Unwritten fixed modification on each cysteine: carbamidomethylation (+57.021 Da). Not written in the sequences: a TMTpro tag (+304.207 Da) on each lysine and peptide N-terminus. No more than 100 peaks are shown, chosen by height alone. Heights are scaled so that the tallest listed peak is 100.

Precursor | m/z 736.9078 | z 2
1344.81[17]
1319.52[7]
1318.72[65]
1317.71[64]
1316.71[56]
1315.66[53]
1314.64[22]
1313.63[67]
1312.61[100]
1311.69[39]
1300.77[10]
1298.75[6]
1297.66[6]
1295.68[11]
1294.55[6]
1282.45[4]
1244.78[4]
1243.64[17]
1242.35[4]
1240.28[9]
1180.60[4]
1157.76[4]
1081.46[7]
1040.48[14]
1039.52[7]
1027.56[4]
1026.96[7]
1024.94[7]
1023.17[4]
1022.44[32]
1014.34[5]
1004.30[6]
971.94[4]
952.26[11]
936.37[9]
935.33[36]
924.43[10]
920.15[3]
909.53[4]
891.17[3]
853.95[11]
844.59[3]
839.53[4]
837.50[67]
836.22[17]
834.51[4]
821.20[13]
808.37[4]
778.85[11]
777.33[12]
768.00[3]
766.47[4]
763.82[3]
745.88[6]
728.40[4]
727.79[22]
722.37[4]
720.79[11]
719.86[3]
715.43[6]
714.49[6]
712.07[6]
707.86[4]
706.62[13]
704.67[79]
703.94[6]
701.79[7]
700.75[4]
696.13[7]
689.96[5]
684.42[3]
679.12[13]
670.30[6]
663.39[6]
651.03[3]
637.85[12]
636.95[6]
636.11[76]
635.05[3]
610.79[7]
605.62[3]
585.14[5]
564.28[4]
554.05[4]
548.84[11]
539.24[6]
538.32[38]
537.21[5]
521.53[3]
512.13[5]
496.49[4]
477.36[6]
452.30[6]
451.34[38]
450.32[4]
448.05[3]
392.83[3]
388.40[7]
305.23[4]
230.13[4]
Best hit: SEDAEVSK
P(correct): 99%
PTMs: only the fixed ones; Monoisotopic mass: 1471.8015 Da; Precursor mass error: -0.3 ppm; Explained intensity: 27%; Bond coverage: 7 of 7
Annotation: 451.34 (y1) | 452.30 (y1 13C) | 538.32 (y2) | 539.24 (y2 13C) | 636.11 (b3) | 636.95 (b3 13C) | 727.79 (precursor-H2O++) | 766.47 (y4) | 836.22 (b5) | 837.50 (y5) | 935.33 (b6) | 936.37 (b6 13C) | 952.26 (y6) | 1022.44 (b7) | 1081.46 (y7)

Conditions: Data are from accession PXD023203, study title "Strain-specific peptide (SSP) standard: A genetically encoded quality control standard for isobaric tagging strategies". Material from Mus musculus was analysed. Conditions of this sample: material: liver; mixed channels: liver from 8 mouse strains (129S1/SvImJ, A/J, C57BL/6J, CAST/EiJ, NOD/ShiLtJ, NZO/HlLtJ, PWK/PhJ, WSB/EiJ). Protease used: trypsin. The mass spectrometer used was Orbitrap Eclipse, with CID as the fragmentation method. Fragments were measured at unit resolution, so match them within 0.5 m/z.